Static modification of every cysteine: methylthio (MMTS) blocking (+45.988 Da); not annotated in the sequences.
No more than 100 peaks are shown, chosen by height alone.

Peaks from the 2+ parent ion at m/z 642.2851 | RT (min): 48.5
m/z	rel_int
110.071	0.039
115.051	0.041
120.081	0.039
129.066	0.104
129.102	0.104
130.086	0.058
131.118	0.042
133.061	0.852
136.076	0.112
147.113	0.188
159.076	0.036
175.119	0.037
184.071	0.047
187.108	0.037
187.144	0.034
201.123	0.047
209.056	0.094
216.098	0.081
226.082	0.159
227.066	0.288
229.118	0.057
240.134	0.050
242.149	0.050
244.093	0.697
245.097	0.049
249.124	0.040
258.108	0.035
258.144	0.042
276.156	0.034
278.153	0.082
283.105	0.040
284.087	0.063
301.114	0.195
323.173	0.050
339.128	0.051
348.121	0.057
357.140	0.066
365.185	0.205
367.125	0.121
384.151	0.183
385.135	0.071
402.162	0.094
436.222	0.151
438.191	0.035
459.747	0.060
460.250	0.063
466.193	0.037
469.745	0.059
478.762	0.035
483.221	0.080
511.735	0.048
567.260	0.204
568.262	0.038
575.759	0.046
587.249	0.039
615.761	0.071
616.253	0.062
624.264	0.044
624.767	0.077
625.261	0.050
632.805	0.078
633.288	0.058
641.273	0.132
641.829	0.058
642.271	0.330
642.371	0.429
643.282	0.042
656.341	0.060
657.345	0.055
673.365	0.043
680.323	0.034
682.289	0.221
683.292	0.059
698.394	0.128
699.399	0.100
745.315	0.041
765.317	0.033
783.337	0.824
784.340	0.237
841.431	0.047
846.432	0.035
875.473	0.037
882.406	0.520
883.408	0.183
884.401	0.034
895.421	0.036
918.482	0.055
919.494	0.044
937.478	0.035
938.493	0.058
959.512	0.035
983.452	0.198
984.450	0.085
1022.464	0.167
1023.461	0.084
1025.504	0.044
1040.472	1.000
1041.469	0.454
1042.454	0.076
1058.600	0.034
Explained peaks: 147.113 -> y1 +K; 278.153 -> y2 +M; 365.185 -> y3 +S; 436.222 -> y4 +A; 567.260 -> y5 +M; 682.289 -> y6 +D; 783.337 -> y7 +T; 882.406 -> y8 +V; 983.452 -> y9 +T; 1040.472 -> y10 +G; 244.093 -> b2 +DQ; 301.114 -> b3 +G; 402.162 -> b4 +T; 129.102 -> y1-H2O; 130.086 -> y1-NH3; 1022.464 -> y10-H2O; 511.735 -> y10-H2O 2+; 575.759 -> y11-H2O 2+; 226.082 -> b2-H2O; 227.066 -> b2-NH3; 283.105 -> b3-H2O; 284.087 -> b3-NH3; 384.151 -> b4-H2O; 385.135 -> b4-NH3; 483.221 -> b5-H2O; 216.098 -> a2; 159.076 -> int GT; 201.123 -> int TV; 240.134 -> int GTV-H2O; 258.144 -> int GTV; 348.121 -> int TDM; 245.097 -> b2 13C; 568.262 -> y5 13C; 683.292 -> y6 13C; 784.340 -> y7 13C; 883.408 -> y8 13C; 984.450 -> y9 13C; 1023.461 -> y10-H2O 13C; 1041.469 -> y10 13C
Top candidate: DQGTVTDMASMK (0.99)
Modified residues: none; Formula: C50H86N14O21S2; Calculated mass: 1282.5533 Da; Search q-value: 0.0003

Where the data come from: This one is from Rattus norvegicus. Experimental condition: strain: BXH6 recombinant inbred; material: liver; genotype: Tuft1 nonsense mutant. Cleaved with trypsin. Note that the data were acquired on Orbitrap Exploris 480 with HCD fragmentation.